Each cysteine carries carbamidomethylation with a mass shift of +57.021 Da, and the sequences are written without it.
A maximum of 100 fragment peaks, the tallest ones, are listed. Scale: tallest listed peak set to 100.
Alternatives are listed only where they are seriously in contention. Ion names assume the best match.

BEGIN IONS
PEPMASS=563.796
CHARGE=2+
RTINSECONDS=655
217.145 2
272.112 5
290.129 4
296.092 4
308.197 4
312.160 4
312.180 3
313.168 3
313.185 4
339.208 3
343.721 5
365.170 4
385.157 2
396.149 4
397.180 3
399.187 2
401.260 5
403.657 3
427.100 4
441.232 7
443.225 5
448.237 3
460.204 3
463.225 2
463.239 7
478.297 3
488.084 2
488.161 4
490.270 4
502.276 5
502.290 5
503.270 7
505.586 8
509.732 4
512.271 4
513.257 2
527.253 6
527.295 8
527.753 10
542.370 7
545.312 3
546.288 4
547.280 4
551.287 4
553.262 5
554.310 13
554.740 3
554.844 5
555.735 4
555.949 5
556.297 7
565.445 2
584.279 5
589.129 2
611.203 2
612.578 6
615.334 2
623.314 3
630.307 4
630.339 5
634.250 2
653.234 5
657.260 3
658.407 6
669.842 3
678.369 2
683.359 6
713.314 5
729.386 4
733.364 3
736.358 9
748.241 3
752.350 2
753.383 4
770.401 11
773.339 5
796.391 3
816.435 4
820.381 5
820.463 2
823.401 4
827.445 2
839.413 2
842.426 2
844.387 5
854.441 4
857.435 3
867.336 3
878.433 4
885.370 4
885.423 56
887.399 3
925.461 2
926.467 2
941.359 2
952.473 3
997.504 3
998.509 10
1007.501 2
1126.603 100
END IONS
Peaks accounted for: y2 = 312.180 | y3 = 441.232 | y4 = 554.310 | y5 = 683.359 | y6 = 770.401 | y7 = 885.423 | y8 = 998.509 | b8 = 952.473 | b3-H2O = 339.208 | parent = 1126.603
Likeliest peptide: KIDSELEHR
Probability correct: 95%
Next best: none close
Molecular formula: C47H79N15O17
Bond coverage: 8 of 8
Order taken from the database: none

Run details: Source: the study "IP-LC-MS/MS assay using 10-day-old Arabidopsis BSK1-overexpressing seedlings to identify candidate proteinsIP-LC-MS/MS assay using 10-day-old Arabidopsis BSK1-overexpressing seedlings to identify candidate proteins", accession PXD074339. organism=Arabidopsis thaliana. The sample: material: seedlings; time: 10 days; extract: anti-GFP immunoprecipitation. Peptides were produced with trypsin as the protease. Acquired on timsTOF Pro with CID.